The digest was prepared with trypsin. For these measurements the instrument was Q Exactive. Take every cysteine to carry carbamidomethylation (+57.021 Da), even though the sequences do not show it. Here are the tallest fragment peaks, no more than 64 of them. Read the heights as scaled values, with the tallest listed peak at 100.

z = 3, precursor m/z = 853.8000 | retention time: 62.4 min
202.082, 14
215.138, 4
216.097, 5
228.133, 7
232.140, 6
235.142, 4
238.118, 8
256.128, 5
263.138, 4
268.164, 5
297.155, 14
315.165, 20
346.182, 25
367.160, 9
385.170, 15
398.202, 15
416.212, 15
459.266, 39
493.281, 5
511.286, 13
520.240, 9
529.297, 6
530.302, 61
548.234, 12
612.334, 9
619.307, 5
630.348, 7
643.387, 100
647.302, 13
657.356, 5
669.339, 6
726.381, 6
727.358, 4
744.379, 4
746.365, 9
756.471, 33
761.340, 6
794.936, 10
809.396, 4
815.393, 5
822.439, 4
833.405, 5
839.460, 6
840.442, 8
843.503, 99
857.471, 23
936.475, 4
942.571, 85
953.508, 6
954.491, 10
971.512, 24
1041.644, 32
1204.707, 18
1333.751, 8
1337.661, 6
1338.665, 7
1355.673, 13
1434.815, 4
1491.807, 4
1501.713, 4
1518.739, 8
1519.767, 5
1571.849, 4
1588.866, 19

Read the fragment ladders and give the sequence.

Precursor: m/z 853.8000; charge: 3+; neutral mass: 2558.378 Da.

y series, read from the C-terminus, beginning at water plus a proton (19.018):
y2 232.140: +213.122 = tentatively G + R, or N + V, order unknown
y3 346.182: +114.042 = N
y4 459.266: +113.084 = L/I
y5 530.302: +71.036 = A
y6 643.387: +113.085 = L/I
y7 756.471: +113.084 = L/I
y8 843.503: +87.032 = S
y9 942.571: +99.068 = V
y10 1041.644: +99.073 = V
y11 1204.707: +163.063 = Y
y12 1333.751: +129.044 = E
y14 1491.807: +158.056 = tentatively A + S, or G + T, order unknown
y15 1588.866: +97.059 = P
What remains between the final y ion and the whole peptide (MH+)? 970.52 = an unassigned stretch

Stepping through the b ions from the N-terminus, beginning from a proton (1.007):
b2 202.082: +201.075 = tentatively N + S, order unknown
b3 315.165: +113.083 = L/I
b4 416.212: +101.047 = T
b5 529.297: +113.085 = L/I
b6 630.348: +101.051 = T
b8 857.471: +227.123 = tentatively A + R, or L/I + N, or Q + V, order unknown
b9 971.512: +114.041 = N
b? 1355.673: +384.161 = an unassigned stretch
b? 1518.739: +163.066 = Y

From these steps alone: <gap 201.075>LTLT<gap 227.123>NP<gap 158.056>EYVVSLLALN<gap 213.122>. L stands for leucine or isoleucine, which have the same mass.

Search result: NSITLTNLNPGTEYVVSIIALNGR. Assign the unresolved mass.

Gap 201.075 -> NS (201.075)
Gap 227.123 -> NL (227.127)
Gap 158.056 -> GT (158.069)
Gap 213.122 -> GR (213.123)
Calculated mass 2558.370 Da; observed 2558.378 Da.

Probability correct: 99%
Peak annotations: {"b2": 202.082, "internal IT": 215.138, "internal TN": 216.097, "internal NL": 228.133, "y2": 232.140, "internal YV-CO": 235.142, "internal PGT-H2O": 238.118, "internal PGT": 256.128, "internal YV": 263.138, "b3-H2O": 297.155, "b3": 315.165, "y3": 346.182, "internal PGTE": 385.170, "b4-H2O": 398.202, "b4": 416.212, "y4": 459.266, "b5-H2O": 511.286, "b5": 529.297, "y5": 530.302, "internal PGTEY": 548.234, "b6-H2O": 612.334, "b6": 630.348, "y6": 643.387, "internal PGTEYV": 647.302, "b7-H2O": 726.381, "b7-NH3": 727.358, "y7": 756.471, "y15++": 794.936, "b8-H2O": 839.460, "b8-NH3": 840.442, "y8": 843.503, "b8": 857.471, "y9": 942.571, "b9-H2O": 953.508, "b9-NH3": 954.491, "b9": 971.512, "y10": 1041.644, "y11": 1204.707, "y12": 1333.751, "b13-H2O": 1337.661, "b13-H2O 13C": 1338.665, "b13": 1355.673, "y14": 1491.807, "b14-NH3": 1501.713, "b14": 1518.739, "y15-NH3": 1571.849, "y15": 1588.866}